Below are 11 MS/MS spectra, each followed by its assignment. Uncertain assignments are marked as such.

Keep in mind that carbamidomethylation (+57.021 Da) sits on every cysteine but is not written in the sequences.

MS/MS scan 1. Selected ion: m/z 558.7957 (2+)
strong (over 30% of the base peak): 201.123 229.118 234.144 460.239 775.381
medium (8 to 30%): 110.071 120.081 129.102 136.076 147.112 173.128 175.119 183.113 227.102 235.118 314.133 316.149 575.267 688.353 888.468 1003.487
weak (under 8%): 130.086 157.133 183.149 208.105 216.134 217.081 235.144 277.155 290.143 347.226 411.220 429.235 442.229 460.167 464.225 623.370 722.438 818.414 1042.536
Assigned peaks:
ion	m/z
y(1)-18	129.102
y(1)-17	130.086
y(1)	147.112
a(2)	201.123
y(2)-18	216.134
internal-ES	217.081
internal-PE	227.102
b(2)	229.118
y(2)	234.144
internal-PES	314.133
internal-DLS	316.149
b(4)-18	411.220
b(4)	429.235
y(4)-18	442.229
y(4)	460.239
y(5)	575.267
y(6)	688.353
y(7)	775.381
y(8)	888.468
y(9)	1003.487
Proposed peptide: LDLSIDPESK
Estimated confidence: near certain, 99%
Mass error: +5.2 ppm | Neutral mass: 1115.577 Da

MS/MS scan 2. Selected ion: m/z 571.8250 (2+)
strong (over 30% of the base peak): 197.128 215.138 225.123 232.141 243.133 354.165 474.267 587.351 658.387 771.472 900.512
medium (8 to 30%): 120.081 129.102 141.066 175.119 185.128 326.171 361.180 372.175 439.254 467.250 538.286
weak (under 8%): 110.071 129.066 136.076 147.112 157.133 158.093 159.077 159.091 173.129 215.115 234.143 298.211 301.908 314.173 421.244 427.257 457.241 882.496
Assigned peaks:
ion	m/z
internal-LA-28	157.133
y(1)-17	158.093
y(1)	175.119
internal-LA	185.128
y(2)-17	215.115
a(2)	215.138
b(2)-18	225.123
y(2)	232.141
b(2)	243.133
internal-LAL	298.211
internal-ELA	314.173
b(3)-18	354.165
y(3)	361.180
b(3)	372.175
internal-LELA	427.257
y(4)-17	457.241
b(4)-18	467.250
y(4)	474.267
b(5)-18	538.286
y(5)	587.351
y(6)	658.387
y(7)	771.472
y(8)-18	882.496
y(8)	900.512
Proposed peptide: ELELALLEGR
Estimated confidence: near certain, 99%
Mass error: +1.0 ppm | Neutral mass: 1141.635 Da

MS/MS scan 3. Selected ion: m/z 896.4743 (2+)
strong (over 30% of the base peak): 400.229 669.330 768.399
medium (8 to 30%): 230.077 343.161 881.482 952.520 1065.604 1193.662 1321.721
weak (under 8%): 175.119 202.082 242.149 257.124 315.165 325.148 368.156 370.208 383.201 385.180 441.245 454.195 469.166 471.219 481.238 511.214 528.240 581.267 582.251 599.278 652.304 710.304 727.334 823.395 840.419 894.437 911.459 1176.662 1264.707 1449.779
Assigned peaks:
ion	m/z
y(1)	175.119
a(2)	202.082
b(2)	230.077
internal-LQ	242.149
internal-QGA	257.124
a(3)	315.165
b(3)-18	325.148
b(3)	343.161
internal-LQGA	370.208
y(3)-17	383.201
internal-QGAQ	385.180
y(3)	400.229
y(8)(2+)	441.245
b(4)-17	454.195
b(4)	471.219
b(5)-17	511.214
b(5)	528.240
b(6)-18	581.267
b(6)-17	582.251
b(6)	599.278
y(6)-17	652.304
y(6)	669.330
b(7)-17	710.304
b(7)	727.334
y(7)	768.399
b(8)-17	823.395
b(8)	840.419
y(8)	881.482
b(9)-17	894.437
b(9)	911.459
y(9)	952.520
y(10)	1065.604
y(11)	1193.662
y(12)	1264.707
y(13)	1321.721
y(14)	1449.779
Proposed peptide: NDLQGAQLAIVPGDPQR
Estimated confidence: near certain, 99%
Mass error: +3.6 ppm | Neutral mass: 1790.934 Da

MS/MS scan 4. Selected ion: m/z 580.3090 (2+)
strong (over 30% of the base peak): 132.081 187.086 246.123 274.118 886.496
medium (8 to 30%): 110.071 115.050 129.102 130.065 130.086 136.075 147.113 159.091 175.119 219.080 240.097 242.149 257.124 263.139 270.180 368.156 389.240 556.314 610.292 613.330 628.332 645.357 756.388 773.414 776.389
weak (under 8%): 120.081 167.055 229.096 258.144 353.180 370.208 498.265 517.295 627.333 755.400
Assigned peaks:
ion	m/z
y(1)-18	129.102
y(1)-17	130.086
y(1)	147.113
imm W	159.091
internal-LQ	242.149
a(2)	246.123
internal-QQ	257.124
y(2)-18	258.144
b(2)	274.118
internal-LQQ	370.208
y(3)	389.240
internal-LQQQ	498.265
y(4)	517.295
y(5)-17	628.332
y(5)	645.357
y(6)-18	755.400
y(6)-17	756.388
y(6)	773.414
y(7)	886.496
Proposed peptide: SWLQQQLEK
Estimated confidence: near certain, 99%
Mass error: +0.1 ppm | Neutral mass: 1158.603 Da

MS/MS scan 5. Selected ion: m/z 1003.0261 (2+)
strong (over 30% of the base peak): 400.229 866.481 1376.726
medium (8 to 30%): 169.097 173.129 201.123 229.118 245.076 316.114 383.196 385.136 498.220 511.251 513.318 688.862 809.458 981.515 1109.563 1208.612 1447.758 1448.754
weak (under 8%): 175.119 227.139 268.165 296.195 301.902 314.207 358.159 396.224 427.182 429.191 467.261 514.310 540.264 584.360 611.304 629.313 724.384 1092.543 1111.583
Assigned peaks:
ion	m/z
internal-AP	169.097
a(2)	173.129
y(1)	175.119
b(2)	201.123
internal-LD	229.118
internal-DE	245.076
internal-PAV	268.165
b(3)-18	296.195
b(3)	314.207
internal-DEA	316.114
internal-LDE	358.159
internal-PAVQ	396.224
y(4)	400.229
internal-PAVQD	511.251
y(5)	513.318
b(5)-18	540.264
b(6)-18	611.304
b(6)	629.313
y(14)(2+)	688.862
y(15)(2+)	724.384
y(8)	809.458
y(9)	866.481
y(10)	981.515
y(11)-17	1092.543
y(11)	1109.563
y(14)	1376.726
y(15)	1447.758
y(15) M+1	1448.754
Proposed peptide: SLLDEAPAVQDGPQALPAGR
Estimated confidence: near certain, 99%
Mass error: +5.0 ppm | Neutral mass: 2004.038 Da

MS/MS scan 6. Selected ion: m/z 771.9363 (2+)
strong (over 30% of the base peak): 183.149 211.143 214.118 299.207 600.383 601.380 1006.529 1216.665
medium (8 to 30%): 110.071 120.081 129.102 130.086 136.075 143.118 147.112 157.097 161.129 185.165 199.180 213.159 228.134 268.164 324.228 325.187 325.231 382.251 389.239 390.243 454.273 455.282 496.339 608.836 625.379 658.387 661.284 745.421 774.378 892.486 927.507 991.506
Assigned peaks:
ion	m/z
imm F	120.081
a(2)	129.102
y(1)-17	130.086
y(1)	147.112
b(2)	157.097
b(3)	214.118
internal-GGL	228.134
internal-GLP	268.164
internal-LPL	324.228
internal-PLN	325.187
y(11)(2+)	608.836
y(6)	658.387
y(7)	745.421
y(8)	892.486
y(9)	1006.529
y(11)	1216.665
Proposed peptide: VGGLPLNFSGQNLVK
Estimated confidence: near certain, 99%
Mass error: +1.0 ppm | Neutral mass: 1541.858 Da

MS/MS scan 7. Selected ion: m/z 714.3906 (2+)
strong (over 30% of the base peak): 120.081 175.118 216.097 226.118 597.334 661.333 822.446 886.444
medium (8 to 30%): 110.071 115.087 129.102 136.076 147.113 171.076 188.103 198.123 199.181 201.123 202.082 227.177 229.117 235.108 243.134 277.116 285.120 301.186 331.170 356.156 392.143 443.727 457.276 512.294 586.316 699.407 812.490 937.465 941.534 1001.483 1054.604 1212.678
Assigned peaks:
ion	m/z
y(1)-18	129.102
y(1)	147.113
a(2)	188.103
b(2)	216.097
b(3)-18	285.120
y(3)	301.186
b(4)-18	356.156
y(5)	457.276
y(6)	586.316
y(7)	699.407
y(8)	812.490
y(9)	941.534
y(10)	1054.604
y(12)	1212.678
Proposed peptide: NTSALELIEGVGPK
Estimated confidence: near certain, 99%
Mass error: -0.1 ppm | Neutral mass: 1426.767 Da

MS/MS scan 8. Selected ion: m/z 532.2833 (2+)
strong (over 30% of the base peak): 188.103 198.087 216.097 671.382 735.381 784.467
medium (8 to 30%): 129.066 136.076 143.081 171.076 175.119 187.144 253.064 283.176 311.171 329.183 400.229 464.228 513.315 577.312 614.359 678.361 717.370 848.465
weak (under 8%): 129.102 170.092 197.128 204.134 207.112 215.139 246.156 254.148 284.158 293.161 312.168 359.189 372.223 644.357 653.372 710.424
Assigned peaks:
ion	m/z
y(1)	175.119
internal-TI-28	187.144
a(2)	188.103
internal-TI-18	197.128
b(2)-18	198.087
internal-TI	215.139
b(2)	216.097
y(2)	246.156
b(3)-18	311.171
b(3)	329.183
y(7)-18(2+)	359.189
y(4)-64	400.229
y(4)	464.228
y(5)-64	513.315
y(5)	577.312
y(6)-64	614.359
y(7)-64	671.382
y(6)	678.361
y(7)-18	717.370
y(7)	735.381
y(8)-64	784.467
y(8)	848.465
Proposed peptide: NTIGTLAM[+15.9949]AR
Estimated confidence: near certain, 99%
Mass error: +2.7 ppm | Neutral mass: 1062.552 Da

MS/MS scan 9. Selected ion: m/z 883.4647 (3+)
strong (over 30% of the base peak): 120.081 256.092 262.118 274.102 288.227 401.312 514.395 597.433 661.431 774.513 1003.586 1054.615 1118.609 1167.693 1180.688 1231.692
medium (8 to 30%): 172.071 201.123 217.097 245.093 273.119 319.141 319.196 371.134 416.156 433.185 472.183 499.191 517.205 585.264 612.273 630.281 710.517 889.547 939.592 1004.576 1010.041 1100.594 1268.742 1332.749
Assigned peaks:
ion	m/z
y(2)-17	201.123
b(3)-18	256.092
b(3)	274.102
y(3)	319.196
y(19)(2+)	1010.041
y(12)	1180.688
Proposed peptide: ASDLDGALQEM[+15.9949]LAHPGPALLDVVTAK
Estimated confidence: toss-up, 60%
Neutral mass: 2647.372 Da

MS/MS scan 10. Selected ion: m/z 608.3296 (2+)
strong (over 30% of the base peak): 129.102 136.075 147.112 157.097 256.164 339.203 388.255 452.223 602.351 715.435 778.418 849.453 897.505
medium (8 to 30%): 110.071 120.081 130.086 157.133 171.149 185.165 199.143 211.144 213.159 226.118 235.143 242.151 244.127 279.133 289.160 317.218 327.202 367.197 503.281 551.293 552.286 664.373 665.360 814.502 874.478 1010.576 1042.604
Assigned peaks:
ion	m/z
imm Y	136.075
a(3)	226.118
internal-AAI	256.164
y(3)	289.160
internal-NLV	327.202
a(4)	339.203
b(4)	367.197
y(4)	452.223
y(5)	551.293
y(6)	664.373
b(7)	665.360
y(7)	778.418
y(8)	849.453
Proposed peptide: [-17.0265]-QAAIANLVYGGR
Estimated confidence: near certain, 99%
Mass error: +3.2 ppm | Neutral mass: 1214.645 Da

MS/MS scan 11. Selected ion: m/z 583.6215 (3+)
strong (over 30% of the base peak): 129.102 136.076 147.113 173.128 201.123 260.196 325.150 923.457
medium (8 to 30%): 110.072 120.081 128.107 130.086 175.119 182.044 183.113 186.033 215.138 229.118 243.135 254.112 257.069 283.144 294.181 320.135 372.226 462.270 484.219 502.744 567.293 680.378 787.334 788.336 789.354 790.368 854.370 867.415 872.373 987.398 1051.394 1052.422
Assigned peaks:
ion	m/z
imm H	110.072
y(1)-18	129.102
y(1)-17	130.086
imm Y	136.076
y(1)	147.113
a(2)	173.128
b(2)-18	183.113
b(2)	201.123
y(2)	260.196
y(8)(2+)	502.744
y(7)	867.415
Proposed peptide: TVTATGDVHYSDNQIK
Estimated confidence: very likely, 90%
Mass error: +2.8 ppm | Neutral mass: 1747.843 Da

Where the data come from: The digestion used trypsin. Precursors were fragmented using HCD; instrument: Q Exactive.